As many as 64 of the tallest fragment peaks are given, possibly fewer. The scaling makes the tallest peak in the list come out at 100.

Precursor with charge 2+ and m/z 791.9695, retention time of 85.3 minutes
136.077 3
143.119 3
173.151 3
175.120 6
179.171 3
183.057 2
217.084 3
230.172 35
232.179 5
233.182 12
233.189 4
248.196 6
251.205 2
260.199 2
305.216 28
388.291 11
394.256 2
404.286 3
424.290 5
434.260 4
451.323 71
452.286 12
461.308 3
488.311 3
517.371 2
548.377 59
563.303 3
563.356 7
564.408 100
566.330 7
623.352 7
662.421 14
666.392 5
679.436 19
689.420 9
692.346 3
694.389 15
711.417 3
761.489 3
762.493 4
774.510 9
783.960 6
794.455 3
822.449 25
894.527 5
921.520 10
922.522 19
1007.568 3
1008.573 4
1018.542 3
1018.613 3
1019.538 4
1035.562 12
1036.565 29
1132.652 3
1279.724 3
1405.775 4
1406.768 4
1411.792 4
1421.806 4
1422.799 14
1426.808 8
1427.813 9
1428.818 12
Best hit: [TMTpro]-FNGAQVNPK[TMTpro], 99%
Modified residues: a TMTpro tag on the N-terminus and a TMTpro tag on K9; Chemical formula: C59[13C]14H117N15[15N]4O19; Precursor mass error: +7.6 ppm; Cleavages seen: 8 of 8; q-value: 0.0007; Organism: Mus musculus; Precursor neutral mass: 1581.924 Da; Stretches of unproven order: none
Matched peaks: 451.32 = y1; 548.38 = y2; 662.42 = y3; 761.49 = y4; 452.29 = b1; 566.33 = b2; 623.35 = b3; 694.39 = b4; 822.45 = b5; 921.52 = b6; 1035.56 = b7; 1018.54 = b7-NH3; 424.29 = a1; 666.39 = a4; 794.46 = a5; 1007.57 = a7; 305.22 = cleaved tag; 1008.57 = a7 13C

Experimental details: This one is from Mus musculus. Conditions of this sample: run type: fraction series; material: hippocampus; fraction: 8. Digestion protease: trypsin. Which instrument and fragmentation? Orbitrap Exploris 480 and HCD.